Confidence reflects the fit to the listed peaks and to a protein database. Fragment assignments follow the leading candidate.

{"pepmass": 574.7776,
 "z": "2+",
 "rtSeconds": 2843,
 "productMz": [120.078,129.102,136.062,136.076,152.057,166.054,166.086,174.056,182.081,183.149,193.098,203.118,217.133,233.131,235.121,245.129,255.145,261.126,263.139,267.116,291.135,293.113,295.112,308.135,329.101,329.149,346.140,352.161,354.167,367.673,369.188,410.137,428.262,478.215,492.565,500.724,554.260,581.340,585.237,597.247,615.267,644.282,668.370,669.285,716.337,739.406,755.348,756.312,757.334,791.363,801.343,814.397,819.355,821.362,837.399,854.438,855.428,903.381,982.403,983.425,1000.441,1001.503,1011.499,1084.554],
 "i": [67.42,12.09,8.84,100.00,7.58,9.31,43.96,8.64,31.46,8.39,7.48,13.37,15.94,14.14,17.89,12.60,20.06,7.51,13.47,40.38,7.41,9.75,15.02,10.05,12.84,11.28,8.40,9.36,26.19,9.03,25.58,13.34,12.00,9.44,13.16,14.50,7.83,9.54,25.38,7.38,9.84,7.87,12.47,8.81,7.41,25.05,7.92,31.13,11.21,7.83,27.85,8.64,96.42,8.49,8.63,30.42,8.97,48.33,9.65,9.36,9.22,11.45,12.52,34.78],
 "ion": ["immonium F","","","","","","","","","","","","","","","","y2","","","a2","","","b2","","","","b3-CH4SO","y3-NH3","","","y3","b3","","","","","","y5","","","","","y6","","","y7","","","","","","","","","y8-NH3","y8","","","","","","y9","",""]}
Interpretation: M(+15.99)FDASLVNHV (99%)
Modifications: oxidation on M1 | Calculated monoisotopic mass: 1147.5332 Da | Cleavages seen: 7 of 9 | From protein: DNA excision repair protein ERCC-6-like (ERCC6L, Q2NKX8) | Protein positions: 139-148 | Taxon: Homo sapiens | Observed mass: 1147.541 Da

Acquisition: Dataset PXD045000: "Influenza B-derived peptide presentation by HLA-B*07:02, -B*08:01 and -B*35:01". Source species: Homo sapiens. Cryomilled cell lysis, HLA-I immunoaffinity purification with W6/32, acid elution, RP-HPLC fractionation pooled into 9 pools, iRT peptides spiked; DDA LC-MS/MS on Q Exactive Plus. Recorded for this sample: strain: C1R.B*35:01; material: B-lymphoblastoid cells; genotype: transfected with HLA-B*35:01; treatment: uninfected; extract: HLA class I peptides immunopurified with W6/32 antibody; fraction: pool 2. Which protease was used? None; the peptides were measured undigested.